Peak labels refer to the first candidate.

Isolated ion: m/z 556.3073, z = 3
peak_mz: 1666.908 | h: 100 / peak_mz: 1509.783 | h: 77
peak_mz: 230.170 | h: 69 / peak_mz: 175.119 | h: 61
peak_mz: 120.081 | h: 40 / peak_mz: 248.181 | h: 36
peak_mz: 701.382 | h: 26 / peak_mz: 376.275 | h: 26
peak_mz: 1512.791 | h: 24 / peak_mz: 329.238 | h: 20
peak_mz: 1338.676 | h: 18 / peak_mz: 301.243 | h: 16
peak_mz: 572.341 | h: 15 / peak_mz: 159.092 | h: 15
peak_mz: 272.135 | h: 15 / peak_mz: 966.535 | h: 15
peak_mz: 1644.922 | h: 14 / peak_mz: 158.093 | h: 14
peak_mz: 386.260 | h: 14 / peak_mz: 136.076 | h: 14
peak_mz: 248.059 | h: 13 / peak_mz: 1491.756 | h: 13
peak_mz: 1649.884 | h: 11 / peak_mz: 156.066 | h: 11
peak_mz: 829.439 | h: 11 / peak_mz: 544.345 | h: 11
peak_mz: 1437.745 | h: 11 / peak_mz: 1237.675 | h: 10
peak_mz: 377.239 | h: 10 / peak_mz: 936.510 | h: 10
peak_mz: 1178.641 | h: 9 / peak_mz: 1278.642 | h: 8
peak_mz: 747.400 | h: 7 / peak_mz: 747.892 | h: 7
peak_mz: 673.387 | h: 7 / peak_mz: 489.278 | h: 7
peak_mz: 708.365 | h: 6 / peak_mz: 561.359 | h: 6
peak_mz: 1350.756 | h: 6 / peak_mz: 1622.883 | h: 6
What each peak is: none
Interpretation: no peptide assigned
Precursor neutral mass: 1665.900 Da

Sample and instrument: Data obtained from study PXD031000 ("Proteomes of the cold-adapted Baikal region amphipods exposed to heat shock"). Whole animals (pooled for small species); reduction with TCEP, alkylation with IAA, trypsin digestion and TMT 10-plex labelling on SP3 beads; nano-UPLC C18 150-min gradient, chip-based ESI, Q Exactive HCD. The sample: organism: Eulimnogammarus cyaneus; material: whole body; mixed conditions: heat shock (24.6 °C, 24 h), control 6 °C before and after exposition, pooled reference. The digesting enzyme was trypsin. MS instrument: Q Exactive. The software merged each recognised isotope cluster into one peak at charge 1.